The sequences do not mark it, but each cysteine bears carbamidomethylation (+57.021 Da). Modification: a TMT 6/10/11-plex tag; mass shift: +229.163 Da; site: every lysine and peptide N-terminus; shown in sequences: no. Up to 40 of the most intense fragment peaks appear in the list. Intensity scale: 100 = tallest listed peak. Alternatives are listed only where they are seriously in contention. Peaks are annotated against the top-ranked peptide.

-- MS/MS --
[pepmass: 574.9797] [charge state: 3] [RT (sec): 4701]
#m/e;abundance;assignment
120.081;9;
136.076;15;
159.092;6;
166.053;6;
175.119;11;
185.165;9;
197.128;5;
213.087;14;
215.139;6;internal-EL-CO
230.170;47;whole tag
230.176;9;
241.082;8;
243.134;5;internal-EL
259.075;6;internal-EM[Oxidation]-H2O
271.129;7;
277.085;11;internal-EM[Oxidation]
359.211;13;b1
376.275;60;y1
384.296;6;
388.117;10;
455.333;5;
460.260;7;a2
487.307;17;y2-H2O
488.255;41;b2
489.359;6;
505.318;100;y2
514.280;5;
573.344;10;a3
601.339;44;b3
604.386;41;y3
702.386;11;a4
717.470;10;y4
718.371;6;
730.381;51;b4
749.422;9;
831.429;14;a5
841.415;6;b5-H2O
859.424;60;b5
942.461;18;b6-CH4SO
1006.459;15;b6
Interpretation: EELEEM[Oxidation]LVEK
Conf.: high
Close rivals: none close
Monoisotopic mass: 1721.9163 Da
Precursor error: +0.6 ppm
Share of listed intensity explained: 80%
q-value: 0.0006
From protein: Small ribosomal subunit protein uS9m (MRPS9, P82933)
Location: 203-212
Taxon: Homo sapiens
Measured neutral mass: 1721.917 Da

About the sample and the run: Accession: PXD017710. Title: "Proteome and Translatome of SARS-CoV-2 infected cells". Derived from Homo sapiens. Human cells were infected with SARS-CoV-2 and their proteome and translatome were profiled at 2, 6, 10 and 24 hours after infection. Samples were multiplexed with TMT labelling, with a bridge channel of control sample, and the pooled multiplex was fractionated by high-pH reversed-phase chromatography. Digest: trypsin. Which instrument and fragmentation? Q Exactive HF and HCD.